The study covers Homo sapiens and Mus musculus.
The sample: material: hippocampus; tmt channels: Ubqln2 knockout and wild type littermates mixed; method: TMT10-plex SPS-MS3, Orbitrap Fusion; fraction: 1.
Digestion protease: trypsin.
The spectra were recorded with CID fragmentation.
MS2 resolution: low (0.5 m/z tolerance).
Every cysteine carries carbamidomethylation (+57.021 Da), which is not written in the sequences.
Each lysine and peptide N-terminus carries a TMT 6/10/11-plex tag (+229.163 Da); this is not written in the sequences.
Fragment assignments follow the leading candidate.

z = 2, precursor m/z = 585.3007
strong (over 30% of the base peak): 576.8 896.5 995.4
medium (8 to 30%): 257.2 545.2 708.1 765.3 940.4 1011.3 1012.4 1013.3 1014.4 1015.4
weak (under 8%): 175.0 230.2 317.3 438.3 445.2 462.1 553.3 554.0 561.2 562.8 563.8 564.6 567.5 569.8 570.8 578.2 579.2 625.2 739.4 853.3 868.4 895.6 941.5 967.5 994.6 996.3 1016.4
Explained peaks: 175.0 -> y1; 462.1 -> y4; 625.2 -> y5; 739.4 -> y6; 853.3 -> y7; 317.3 -> b1; 545.2 -> b3; 708.1 -> b4; 765.3 -> b5; 896.5 -> b6; 995.4 -> b7; 257.2 -> y2-NH3; 445.2 -> y4-NH3; 868.4 -> a6; 967.5 -> a7; 996.3 -> b7 13C
Best hit: SNNYGMVR - firm, 99%
Chemical formula: C46[13C]4H81N14[15N]O15S
Explained intensity: 40%
Bonds covered: 7 of 7
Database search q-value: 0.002
Cleavage: one end was not made by the enzyme
Residues whose order the peaks leave open: none